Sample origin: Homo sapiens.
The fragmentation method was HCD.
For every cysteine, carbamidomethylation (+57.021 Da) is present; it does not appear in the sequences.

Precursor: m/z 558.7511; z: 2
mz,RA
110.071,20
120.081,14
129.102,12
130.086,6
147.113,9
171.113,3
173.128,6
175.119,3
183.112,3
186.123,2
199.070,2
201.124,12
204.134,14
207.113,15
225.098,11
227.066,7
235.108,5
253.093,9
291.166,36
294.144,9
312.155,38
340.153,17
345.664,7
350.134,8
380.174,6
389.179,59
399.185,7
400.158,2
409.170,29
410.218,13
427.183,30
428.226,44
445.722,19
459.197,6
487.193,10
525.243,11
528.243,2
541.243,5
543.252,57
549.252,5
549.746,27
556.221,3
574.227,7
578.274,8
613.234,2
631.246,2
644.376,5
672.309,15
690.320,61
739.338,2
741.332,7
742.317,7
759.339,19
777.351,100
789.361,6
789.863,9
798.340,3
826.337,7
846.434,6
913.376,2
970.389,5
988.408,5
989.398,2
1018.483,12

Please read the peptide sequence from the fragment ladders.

The precursor ion (m/z 558.7511, charge 2+) has a neutral mass of 1115.488 Da.

With water plus a proton (19.018) as the starting point, the y ladder from the C-terminus reads:
y1 147.113: +128.095 = K
y2 204.134: +57.021 = G
y3 291.166: +87.032 = S
y4 428.226: +137.060 = H
y5 543.252: +115.026 = D
y6 690.320: +147.068 = F
y7 777.351: +87.031 = S
Last y ion to MH+: 339.14 = residues left unassigned

b series from the N-terminal end, starting value H+ (1.007):
b ion 227.066: +226.059 = residues left unassigned
b ion 340.153: +113.087 = L/I
b ion 427.183: +87.030 = S
b ion 826.337: +399.154 = residues left unassigned
b ion 913.376: +87.039 = S
b ion 970.389: +57.013 = G
Spacing between the final b ion and MH+ minus water: 128.10 = K

Partial sequence: (226.059 Da)LSFDHSGK. L stands for leucine or isoleucine, which have the same mass.

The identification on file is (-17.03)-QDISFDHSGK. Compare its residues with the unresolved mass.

226.059 Da is (-17.03)-QD, whose residues add up to 226.059.
Its calculated mass is 1115.488 Da, and the precursor gives 1115.488.

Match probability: 99%
Annotated peaks:
147.113	y1
204.134	y2
291.166	y3
428.226	y4
543.252	y5
690.320	y6
345.664	y6^2+
777.351	y7
389.179	y7^2+
445.722	y8^2+
227.066	b2
340.153	b3
427.183	b4
826.337	b7
913.376	b8
970.389	b9
129.102	y1-H2O
130.086	y1-NH3
186.123	y2-H2O
410.218	y4-H2O
525.243	y5-H2O
672.309	y6-H2O
759.339	y7-H2O
380.174	y7-H2O^2+
409.170	b4-H2O
199.070	a2
312.155	a3
399.185	a4
798.340	a7
549.746	p-H2O^2+
173.128	int. IS-CO
183.112	int. IS-H2O
201.124	int. IS
207.113	int. SF-CO
225.098	int. HS
235.108	int. SF
253.093	int. DH
350.134	int. SFD
400.158	int. FDH
487.193	int. SFDH
110.071	imm. H
120.081	imm. F